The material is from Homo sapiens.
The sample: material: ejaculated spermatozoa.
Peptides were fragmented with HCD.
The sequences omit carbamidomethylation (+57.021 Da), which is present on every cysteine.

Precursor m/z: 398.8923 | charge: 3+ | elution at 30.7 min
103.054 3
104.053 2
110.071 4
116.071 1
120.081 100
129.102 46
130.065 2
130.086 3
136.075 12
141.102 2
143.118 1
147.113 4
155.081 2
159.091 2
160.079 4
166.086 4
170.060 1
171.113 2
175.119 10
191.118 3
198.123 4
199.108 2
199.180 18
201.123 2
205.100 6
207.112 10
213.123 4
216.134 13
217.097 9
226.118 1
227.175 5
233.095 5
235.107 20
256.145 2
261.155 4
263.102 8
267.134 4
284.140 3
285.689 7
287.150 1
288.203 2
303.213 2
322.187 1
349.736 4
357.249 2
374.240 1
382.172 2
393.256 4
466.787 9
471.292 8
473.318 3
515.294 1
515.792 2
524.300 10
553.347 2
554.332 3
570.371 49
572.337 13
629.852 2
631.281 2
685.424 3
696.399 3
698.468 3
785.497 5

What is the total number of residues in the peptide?
A total of 10 residues.

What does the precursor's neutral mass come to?
The calculation (m/z − 1.00728) × 3 returns 1193.655 Da.

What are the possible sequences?
FDFSKPGIKR
How sure: 99%

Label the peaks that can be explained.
[(120.08, "immonium F"), (143.12, "internal-GI-CO"), (155.08, "internal-PG"), (171.11, "internal-GI"), (175.12, "y1"), (198.12, "internal-SK-H2O"), (216.13, "internal-SK"), (235.11, "a2"), (263.10, "b2"), (285.69, "y5 2+"), (303.21, "y2"), (349.74, "y6 2+"), (382.17, "a3"), (393.26, "y7 2+"), (466.79, "y8 2+"), (473.32, "y4"), (515.29, "y9-H2O 2+"), (515.79, "y9-NH3 2+"), (524.30, "y9 2+"), (553.35, "y5-NH3"), (570.37, "y5"), (698.47, "y6"), (785.50, "y7")]

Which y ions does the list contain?
y1, y2, y4, y5, y6, y7, y8 and y9.

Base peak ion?
The peak at m/z 120.081 is the ion immonium F, which here means the immonium ion of phenylalanine.